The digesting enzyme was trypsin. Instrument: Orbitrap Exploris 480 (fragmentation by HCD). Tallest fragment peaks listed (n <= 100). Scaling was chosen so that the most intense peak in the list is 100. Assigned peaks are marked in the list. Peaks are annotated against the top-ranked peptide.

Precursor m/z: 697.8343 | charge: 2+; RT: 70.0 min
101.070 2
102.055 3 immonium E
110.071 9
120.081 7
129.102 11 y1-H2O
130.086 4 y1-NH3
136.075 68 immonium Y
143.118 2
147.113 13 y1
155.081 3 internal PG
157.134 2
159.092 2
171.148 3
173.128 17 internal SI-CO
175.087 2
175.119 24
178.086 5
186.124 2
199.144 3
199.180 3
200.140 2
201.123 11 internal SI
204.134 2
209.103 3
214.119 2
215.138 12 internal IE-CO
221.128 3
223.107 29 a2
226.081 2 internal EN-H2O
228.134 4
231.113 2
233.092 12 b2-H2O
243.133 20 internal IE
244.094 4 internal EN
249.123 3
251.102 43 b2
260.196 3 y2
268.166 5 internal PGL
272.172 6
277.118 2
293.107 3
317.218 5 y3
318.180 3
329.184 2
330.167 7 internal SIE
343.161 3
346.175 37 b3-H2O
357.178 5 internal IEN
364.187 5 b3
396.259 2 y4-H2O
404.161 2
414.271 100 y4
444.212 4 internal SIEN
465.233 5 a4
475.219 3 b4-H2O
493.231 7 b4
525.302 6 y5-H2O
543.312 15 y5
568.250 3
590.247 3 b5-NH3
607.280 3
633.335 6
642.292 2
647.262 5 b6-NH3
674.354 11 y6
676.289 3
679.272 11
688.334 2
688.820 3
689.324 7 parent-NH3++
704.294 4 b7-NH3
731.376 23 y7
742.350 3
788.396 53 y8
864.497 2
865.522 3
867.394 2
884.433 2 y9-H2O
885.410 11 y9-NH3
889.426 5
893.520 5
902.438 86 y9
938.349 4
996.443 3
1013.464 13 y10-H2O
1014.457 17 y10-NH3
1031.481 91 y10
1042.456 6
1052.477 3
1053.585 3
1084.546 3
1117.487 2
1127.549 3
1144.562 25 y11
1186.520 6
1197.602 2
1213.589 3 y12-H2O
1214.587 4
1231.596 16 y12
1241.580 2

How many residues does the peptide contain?
Number of residues: 13.

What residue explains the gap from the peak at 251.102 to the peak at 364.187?
The gap equals 113.085 and corresponds to leucine or isoleucine (L/I), which has a residue mass of 113.084.

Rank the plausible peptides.
YSIENGGMEPGLK [99%]

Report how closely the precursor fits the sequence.
Theory gives m/z 697.8347; the error is then -0.5 ppm.

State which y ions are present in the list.
y1, y2, y3, y4, y5, y6, y7, y8, y9, y10, y11 and y12.